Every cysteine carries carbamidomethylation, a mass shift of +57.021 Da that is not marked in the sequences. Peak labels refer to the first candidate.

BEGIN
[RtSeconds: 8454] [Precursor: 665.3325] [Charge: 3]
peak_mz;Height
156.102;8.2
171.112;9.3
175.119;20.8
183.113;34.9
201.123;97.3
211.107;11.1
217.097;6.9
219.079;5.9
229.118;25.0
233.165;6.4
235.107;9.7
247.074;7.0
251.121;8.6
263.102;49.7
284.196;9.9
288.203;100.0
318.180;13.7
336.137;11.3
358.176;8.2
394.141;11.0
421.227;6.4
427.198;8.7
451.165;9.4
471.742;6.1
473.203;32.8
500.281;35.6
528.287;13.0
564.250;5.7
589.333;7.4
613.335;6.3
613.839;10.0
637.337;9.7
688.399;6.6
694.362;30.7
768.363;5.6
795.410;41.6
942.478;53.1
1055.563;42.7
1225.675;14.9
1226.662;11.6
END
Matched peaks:
- 175.119: y1 +R
- 288.203: y2 +L
- 500.281: y4 +PD
- 637.337: y5 +H
- 694.362: y6 +G
- 795.410: y7 +T
- 942.478: y8 +F
- 471.742: y8++
- 1055.563: y9 +L
- 528.287: y9++
- 1225.675: y11 +GI
- 613.335: y11++
- 229.118: b2 +EV
- 211.107: b2-H2O
- 358.176: b3-H2O
- 473.203: b4-H2O
- 201.123: a2
- 171.112: internal GI
- 219.079: internal DM-CO
- 235.107: internal FD-CO
- 247.074: internal DM
- 263.102: internal FD
- 284.196: internal GIL
- 318.180: internal FGI
- 336.137: internal MFG
- 394.141: internal FDM
- 451.165: internal DMFG
Putative peptide: EVFDMFGILFTGHPDLR (0.99)
Modified residues: none; Elemental formula: C93H136N22O25S; Calculated mass: 1992.9768 Da; Error: -0.6 ppm; Share of listed intensity explained: 84%; Bond coverage: 10 of 16; Observed mass: 1992.976 Da

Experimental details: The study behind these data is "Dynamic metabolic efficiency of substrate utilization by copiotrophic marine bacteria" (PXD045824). The study covers Alteromonas macleodii and Ruegeria pomeroyi DSS-3. Proteolysis: trypsin. For these measurements the instrument was Orbitrap Fusion.